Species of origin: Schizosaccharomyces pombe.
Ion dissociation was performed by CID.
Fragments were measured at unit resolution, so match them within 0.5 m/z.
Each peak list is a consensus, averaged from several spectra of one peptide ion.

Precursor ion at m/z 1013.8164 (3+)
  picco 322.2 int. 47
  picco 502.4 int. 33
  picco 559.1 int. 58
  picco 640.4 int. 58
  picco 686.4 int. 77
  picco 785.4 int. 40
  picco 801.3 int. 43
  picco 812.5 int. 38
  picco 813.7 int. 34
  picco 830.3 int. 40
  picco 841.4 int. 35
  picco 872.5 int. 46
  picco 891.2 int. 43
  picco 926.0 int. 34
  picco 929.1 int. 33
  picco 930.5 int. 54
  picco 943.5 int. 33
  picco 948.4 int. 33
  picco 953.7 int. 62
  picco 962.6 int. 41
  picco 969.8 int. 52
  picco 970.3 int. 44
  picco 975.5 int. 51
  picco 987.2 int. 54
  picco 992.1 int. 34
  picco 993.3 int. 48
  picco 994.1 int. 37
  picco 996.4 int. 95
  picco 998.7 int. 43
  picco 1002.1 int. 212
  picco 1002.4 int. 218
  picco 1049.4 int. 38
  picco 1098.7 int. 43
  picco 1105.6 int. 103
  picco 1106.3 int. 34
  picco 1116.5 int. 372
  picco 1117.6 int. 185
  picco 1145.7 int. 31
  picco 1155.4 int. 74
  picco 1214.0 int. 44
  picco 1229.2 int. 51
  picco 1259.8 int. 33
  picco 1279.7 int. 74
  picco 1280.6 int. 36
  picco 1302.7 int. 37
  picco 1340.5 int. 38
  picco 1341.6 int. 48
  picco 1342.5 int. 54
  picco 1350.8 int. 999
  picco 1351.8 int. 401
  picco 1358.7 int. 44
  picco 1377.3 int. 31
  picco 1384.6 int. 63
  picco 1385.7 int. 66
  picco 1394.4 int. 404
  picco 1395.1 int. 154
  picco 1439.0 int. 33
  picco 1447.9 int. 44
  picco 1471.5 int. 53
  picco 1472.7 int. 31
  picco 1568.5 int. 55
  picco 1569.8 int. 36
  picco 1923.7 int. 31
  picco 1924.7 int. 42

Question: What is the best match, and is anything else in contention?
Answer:
  DHSPFFVLNSDVIC[Carbamidomethyl]EYPFADLAAFHK - 99%

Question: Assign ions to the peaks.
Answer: 502.4 y4 | 686.4 y6 | 801.3 y7 | 1116.5 y10 | 1279.7 y11 | 640.4 y11(2+) | 1568.5 y13 | 841.4 y14(2+) | 891.2 y15(2+) | 948.4 y16(2+) | 992.1 y17(2+) | 1105.6 y19(2+) | 1350.8 y23(2+) | 1394.4 y24(2+) | 830.3 b7 | 943.5 b8 | 1358.7 b12 | 1471.5 b13 | 1923.7 b16 | 962.6 b16(2+) | 1340.5 b12-18 | 1002.1 b17-18(2+) | 1117.6 y10 13C | 1280.6 y11 13C | 1472.7 b13 13C | 1924.7 b16 13C

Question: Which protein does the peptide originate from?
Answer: Mannose-1-phosphate guanyltransferase (mpg1, O74484), residues 100 to 125.